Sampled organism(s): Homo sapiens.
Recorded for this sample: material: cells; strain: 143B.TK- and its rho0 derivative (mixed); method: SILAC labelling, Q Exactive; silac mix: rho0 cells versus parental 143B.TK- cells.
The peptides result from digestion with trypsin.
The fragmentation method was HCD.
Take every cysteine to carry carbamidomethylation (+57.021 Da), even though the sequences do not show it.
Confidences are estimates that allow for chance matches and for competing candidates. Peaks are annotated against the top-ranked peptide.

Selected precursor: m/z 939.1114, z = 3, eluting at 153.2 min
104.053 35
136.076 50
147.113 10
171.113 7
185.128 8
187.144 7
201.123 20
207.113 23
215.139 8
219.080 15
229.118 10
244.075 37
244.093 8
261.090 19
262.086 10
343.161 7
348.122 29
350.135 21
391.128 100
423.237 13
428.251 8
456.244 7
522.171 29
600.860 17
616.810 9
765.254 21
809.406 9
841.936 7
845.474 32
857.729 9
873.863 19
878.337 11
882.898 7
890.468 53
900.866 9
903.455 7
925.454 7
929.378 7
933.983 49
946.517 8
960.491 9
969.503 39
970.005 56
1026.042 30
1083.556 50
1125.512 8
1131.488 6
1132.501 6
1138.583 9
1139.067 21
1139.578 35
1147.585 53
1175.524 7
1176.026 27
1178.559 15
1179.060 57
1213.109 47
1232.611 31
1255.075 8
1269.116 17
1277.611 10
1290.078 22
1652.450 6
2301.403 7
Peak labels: Imm-M 104.05; y1 147.11; int(LA) 185.13; int(TL-CO) 187.14; int(DL-CO) 201.12; int(TL) 215.14; int(DL) 229.12; b2-H2O 244.08; int(QD) 244.09; int(ME) 261.09; b2 262.09; int(TPGS) 343.16; b3 391.13; y8++ 423.24; b4 522.17; y13++ 616.81; b6 765.25; y17++ 841.94; y8 845.47; b7 878.34; y18++ 890.47; y19++ 933.98; y9 946.52; y20-H2O++ 960.49; y20++ 969.50; y20++ M+1 970.01; y21++ 1026.04; y22++ 1083.56; y23-H2O++ 1138.58; y23-NH3++ 1139.07; y23-NH3++ M+1 1139.58; y23++ 1147.59; y24++ 1213.11; y13 1232.61; y25-NH3++ 1269.12
Leading candidate: [+43.0058]-SMEMQDLASPHTLVGGGDTPGSSKLEK
Confidence: 99%
Modified residues: carbamylation on the N-terminus
Molecular formula: C116H191N33O44S2
Theoretical neutral mass: 2814.3164 Da
Mass error: -1.4 ppm
Intensity explained: 68%
Bonds covered: 13 of 26
Protein match: Protein phosphatase EYA4 (EYA4, O95677)
Protein's organism: Homo sapiens
Measured neutral mass: 2814.312 Da
Order not fixed by the main ion series: S1-M2, H11-V14, G15-D18, P20-E26